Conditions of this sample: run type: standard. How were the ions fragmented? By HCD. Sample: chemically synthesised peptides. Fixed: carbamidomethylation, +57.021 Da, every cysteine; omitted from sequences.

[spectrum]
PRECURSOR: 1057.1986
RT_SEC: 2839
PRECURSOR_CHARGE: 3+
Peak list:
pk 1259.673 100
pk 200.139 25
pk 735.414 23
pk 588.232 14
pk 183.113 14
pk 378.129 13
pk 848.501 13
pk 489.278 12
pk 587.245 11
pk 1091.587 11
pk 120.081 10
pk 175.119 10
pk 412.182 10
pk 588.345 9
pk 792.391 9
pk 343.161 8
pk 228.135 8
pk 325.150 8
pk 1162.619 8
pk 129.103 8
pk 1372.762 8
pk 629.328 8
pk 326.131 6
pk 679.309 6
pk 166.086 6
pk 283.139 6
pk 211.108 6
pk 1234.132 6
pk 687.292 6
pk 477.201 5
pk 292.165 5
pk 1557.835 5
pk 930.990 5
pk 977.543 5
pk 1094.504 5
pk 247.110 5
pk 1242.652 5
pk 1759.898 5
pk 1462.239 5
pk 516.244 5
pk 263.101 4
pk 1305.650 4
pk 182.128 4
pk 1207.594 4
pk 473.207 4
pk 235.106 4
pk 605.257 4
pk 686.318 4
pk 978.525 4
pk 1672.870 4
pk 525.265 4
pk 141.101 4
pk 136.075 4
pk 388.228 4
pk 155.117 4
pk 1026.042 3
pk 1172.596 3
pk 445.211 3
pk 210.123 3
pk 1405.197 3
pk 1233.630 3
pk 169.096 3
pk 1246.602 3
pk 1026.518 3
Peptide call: QVDFDVGSASIYKSDGQIPANEIFVTNVR
Est. probability: 0.99
PTMs: none
Elemental formula: C140H217N37O47
Mass error: +0.4 ppm
Order taken from the database: Q1-V2, F4-D5, G7-I11, Y12-K13, G16-Q17, N27-V28
Annotation: 120.081 = Imm-F, 136.075 = Imm-Y, 141.101 = internal PA-28, 169.096 = internal PA, 175.119 = y1, 200.139 = a2, 210.123 = b2-18, 211.108 = b2-17, 228.135 = b2, 235.106 = internal DF-28, 263.101 = internal DF, 283.139 = internal PAN, 292.165 = internal YK, 325.150 = b3-18, 326.131 = b3-17, 343.161 = b3, 378.129 = internal DFD, 388.228 = y3, 412.182 = internal PANE, 473.207 = b4-17, 477.201 = internal VDFD, 489.278 = y4, 525.265 = internal PANEI, 587.245 = b5-18, 588.232 = b5-17, 588.345 = y5, 605.257 = b5, 686.318 = b6-18, 687.292 = b6-17, 735.414 = y6, 848.501 = y7, 977.543 = y8, 1026.042 = y18^2, 1091.587 = y9, 1162.619 = y10, 1233.630 = y23^2, 1234.132 = y23^2 13C, 1242.652 = y11-17, 1259.673 = y11, 1372.762 = y12, 1405.197 = y26-18^2, 1557.835 = y14, 1672.870 = y15, 1759.898 = y16